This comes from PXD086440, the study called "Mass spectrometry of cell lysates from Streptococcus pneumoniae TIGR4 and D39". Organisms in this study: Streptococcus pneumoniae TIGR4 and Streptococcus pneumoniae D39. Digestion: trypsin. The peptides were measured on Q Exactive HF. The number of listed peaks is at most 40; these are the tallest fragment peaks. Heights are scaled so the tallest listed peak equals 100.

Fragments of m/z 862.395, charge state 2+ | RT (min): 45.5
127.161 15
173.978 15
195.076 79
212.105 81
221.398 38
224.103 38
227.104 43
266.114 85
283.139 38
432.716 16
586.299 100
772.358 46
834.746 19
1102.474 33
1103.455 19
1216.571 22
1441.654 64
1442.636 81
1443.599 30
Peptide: NPAPEISENGEPGQER
Certainty: fairly high, 90%
PTMs: none
Theoretical neutral mass: 1722.7809 Da
Backbone bonds with an ion: 5 of 15
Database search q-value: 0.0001
Protein: GTPase Obg (obg, Q04KK7)
Taxon: Streptococcus pneumoniae
Neutral mass: 1722.775 Da
Interpreted peaks:
127.161 15 unknown
173.978 15 unknown
195.076 79 b2-NH3
212.105 81 b2
221.398 38 unknown
224.103 38 unknown
227.104 43 internal PE
266.114 85 b3-NH3
283.139 38 b3
432.716 16 unknown
586.299 100 y5
772.358 46 y7
834.746 19 unknown
1102.474 33 y10
1103.455 19 unknown
1216.571 22 unknown
1441.654 64 y13
1442.636 81 unknown
1443.599 30 unknown